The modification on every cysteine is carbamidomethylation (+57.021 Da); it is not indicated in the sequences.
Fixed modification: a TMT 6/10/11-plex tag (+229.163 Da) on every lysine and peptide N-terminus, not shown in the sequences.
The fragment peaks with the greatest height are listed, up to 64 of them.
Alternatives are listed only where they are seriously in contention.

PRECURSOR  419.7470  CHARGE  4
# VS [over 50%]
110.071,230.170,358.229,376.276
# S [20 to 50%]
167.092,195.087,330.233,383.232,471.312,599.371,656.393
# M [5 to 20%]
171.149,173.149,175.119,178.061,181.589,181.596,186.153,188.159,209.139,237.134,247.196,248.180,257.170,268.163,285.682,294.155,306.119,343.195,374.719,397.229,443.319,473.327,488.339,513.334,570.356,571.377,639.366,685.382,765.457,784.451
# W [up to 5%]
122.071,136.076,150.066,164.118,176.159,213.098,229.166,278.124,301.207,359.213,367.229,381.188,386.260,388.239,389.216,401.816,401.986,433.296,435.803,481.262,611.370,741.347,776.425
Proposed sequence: QLQGHVVDGHK
Confidence: confident
Runners-up: none
Theoretical neutral mass: 1674.9571 Da | Intensity explained: 74% | Backbone bonds with an ion: 10 of 10 | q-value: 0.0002 | Residues whose order the peaks leave open: none
Annotation:
ion	m/z
y1	376.276
y2	513.334
y2++	257.170
y3	570.356
y3++	285.682
y4	685.382
y4++	343.195
y5	784.451
b1	358.229
b2	471.312
b3	599.371
b4	656.393
b5++	397.229
b4-NH3	639.366
b5-NH3	776.425
a1	330.233
a2	443.319
a3	571.377
int(GH-CO)	167.092
int(GH)	195.087
int(HV-CO)	209.139
int(HV)	237.134
int(GHV)	294.155
imm. H	110.071
cleaved tag	230.170

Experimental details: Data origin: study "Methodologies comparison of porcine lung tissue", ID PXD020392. The sample is from Sus scrofa domesticus. The study compares lung proteomes of control pigs and pigs that breathed hydrogen sulfide, using this as a test case for MS2, SPS-MS3 and real-time-search MS3 acquisition of TMT-labelled peptides. All conditions are pooled in one TMT 11-plex, so each run holds a mix of control and H2S samples and differs only in acquisition method. Sample details: material: lung tissue; tmt mix: control and hydrogen sulfide inhalation lung samples; fraction: fraction 4. Digestion enzyme: trypsin. Acquisition details: instrument Orbitrap Fusion Lumos, fragmentation HCD.